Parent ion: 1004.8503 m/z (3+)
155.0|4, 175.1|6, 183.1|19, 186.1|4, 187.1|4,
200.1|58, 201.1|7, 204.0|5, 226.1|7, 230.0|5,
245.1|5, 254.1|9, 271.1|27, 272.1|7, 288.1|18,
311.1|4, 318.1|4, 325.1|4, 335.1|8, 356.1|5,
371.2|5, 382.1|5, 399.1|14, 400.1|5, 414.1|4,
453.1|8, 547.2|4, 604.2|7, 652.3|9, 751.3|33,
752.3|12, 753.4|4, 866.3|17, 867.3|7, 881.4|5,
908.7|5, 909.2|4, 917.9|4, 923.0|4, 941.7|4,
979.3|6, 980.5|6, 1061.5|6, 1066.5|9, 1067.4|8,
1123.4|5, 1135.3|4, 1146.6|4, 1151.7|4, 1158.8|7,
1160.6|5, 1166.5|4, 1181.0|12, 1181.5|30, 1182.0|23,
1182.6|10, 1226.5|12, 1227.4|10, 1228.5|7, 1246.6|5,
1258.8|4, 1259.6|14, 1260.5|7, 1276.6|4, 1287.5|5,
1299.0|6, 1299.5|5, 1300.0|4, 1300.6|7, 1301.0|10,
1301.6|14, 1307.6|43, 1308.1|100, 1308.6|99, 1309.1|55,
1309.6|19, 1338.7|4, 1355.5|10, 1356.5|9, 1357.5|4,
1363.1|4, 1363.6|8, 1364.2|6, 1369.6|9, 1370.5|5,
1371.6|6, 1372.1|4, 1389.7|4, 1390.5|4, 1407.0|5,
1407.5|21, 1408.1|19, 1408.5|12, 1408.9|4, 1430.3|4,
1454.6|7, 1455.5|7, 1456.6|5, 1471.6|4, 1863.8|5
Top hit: AQAQPGVPLRE[Methyl]LGQVVEC[Carbamidomethyl]SLDFGLVC[Carbamidomethyl]R (confidence 0.40) / AQAQPGVPLR[Methyl]ELGQVVEC[Carbamidomethyl]SLDFGLVC[Carbamidomethyl]R (confidence 0.20) / AQAQPGVPLRELGQVVE[Methyl]C[Carbamidomethyl]SLDFGLVC[Carbamidomethyl]R (confidence 0.15) / other (confidence 0.25)
The site of the modification is ambiguous.
Measured neutral mass: 3011.529 Da
Peak labels for the first candidate: 175.1 y1 | 183.1 b2-NH3 | 200.1 b2 | 254.1 b3-NH3 | 271.1 b3 | 318.1 y2-NH3 | 335.1 y2 | 371.2 a4 | 382.1 b4-NH3 | 399.1 b4 | 400.1 b4 iso1 | 547.2 y4 | 604.2 y5 | 652.3 b7 | 751.3 y6 | 752.3 y6 iso1 | 866.3 y7 | 867.3 y7 iso1 | 979.3 y8 | 1066.5 y9 | 1181.5 y20++ | 1226.5 y10 | 1227.4 y10 iso1 | 1259.6 y22++ | 1308.1 y23++ | 1355.5 y11 | 1356.5 y11 iso1 | 1371.6 y24++ | 1407.5 y25++ | 1454.6 y12 | 1455.5 y12 iso1

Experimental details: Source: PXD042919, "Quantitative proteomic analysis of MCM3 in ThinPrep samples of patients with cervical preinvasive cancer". Sampled organism(s): Homo sapiens. Sample details: material: cervical cytology cells (ThinPrep liquid-based sample); method: Orbitrap Fusion Lumos, DDA. Peptides were produced with trypsin as the protease. Fragments were measured at unit resolution, so match them within 0.5 m/z.